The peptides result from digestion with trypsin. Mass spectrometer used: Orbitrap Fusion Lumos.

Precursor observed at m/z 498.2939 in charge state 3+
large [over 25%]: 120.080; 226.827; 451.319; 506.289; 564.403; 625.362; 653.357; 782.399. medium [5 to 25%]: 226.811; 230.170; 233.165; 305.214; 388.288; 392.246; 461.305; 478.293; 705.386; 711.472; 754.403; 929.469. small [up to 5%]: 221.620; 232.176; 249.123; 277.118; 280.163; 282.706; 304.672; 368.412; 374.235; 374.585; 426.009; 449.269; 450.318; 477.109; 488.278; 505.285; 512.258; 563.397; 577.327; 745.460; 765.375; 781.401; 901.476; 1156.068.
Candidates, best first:
* [TMTpro]-SNFEFLK[TMTpro]	0.99
Mods: a TMTpro tag on the N-terminus and a TMTpro tag on K7
Elemental formula: C58[13C]14H111N11[15N]4O18
Calculated monoisotopic mass: 1491.8583 Da
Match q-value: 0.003
Observed mass: 1491.860 Da
Labelled peaks:
ion	m/z
immonium F	120.08
int(FE-CO)	249.12
int(FE)	277.12
y2²⁺	282.71
cleaved tag	305.21
b1	392.25
y1	451.32
a2	478.29
b2-H2O	488.28
b2	506.29
y2	564.40
a3	625.36
b3	653.36
y3	711.47
a4	754.40
b4-NH3	765.38
b4	782.40
a5	901.48
b5	929.47